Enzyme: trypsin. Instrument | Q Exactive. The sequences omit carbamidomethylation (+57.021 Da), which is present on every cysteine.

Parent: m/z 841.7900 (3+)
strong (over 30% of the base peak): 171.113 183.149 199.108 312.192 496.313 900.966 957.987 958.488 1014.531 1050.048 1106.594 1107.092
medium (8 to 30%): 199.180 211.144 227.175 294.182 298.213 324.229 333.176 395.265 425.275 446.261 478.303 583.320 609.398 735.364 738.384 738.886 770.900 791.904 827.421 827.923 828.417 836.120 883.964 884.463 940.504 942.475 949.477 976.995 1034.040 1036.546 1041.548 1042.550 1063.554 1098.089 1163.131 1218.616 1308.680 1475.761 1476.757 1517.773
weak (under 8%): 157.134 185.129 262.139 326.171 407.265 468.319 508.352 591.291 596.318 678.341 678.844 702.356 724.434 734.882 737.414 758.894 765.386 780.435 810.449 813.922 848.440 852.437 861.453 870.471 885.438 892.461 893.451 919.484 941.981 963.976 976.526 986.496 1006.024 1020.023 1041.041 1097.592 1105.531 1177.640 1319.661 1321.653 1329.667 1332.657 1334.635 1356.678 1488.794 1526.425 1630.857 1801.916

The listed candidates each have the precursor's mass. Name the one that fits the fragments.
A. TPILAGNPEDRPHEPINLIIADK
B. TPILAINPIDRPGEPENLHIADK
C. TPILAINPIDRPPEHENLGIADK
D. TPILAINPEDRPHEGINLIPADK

The answer is TPILAINPIDRPGEPENLHIADK, option B. Count the b and y ions that match: 11 for A, 21 for B, 18 for C and 14 for D.

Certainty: 0.99
Interpreted peaks:
y20++ iso1 1107.092
y19++ 1050.048
y17++ iso1 958.488
b3 312.192
y16++ 900.966
y20++ 1106.594
y17++ 957.987
y18++ 1014.531
a2 171.113
b5 496.313
int(PI-CO) 183.149
b2 199.108
b4 425.275
y4 446.261
y21++ 1163.131
y3 333.176
int(PI) 211.144
y9 1036.546
y13++ iso1 738.886
int(PILA) 395.265
b3-H2O 294.182
b5-H2O 478.303
int(PIL) 324.229
y13++ 738.384
y17-NH3++ 949.477
y5 583.320
y20-H2O++ iso1 1098.089
b6 609.398
y13 iso1 1476.757
int(IL) 227.175
y13 1475.761
y19-H2O++ iso1 1041.548
int(ILA) 298.213
prec-NH3+++ 836.120
int(IL-CO) 199.180
y2 262.139
b4-H2O 407.265
int(LA) 185.129
y20-H2O++ 1097.592
y12 1319.661
y19-H2O++ 1041.041
y7 810.449
y18-NH3++ 1006.024
int(PILAI) 508.352
a5 468.319
y15++ 852.437
int(LA-CO) 157.134
int(PENLH) 591.291
int(PID) 326.171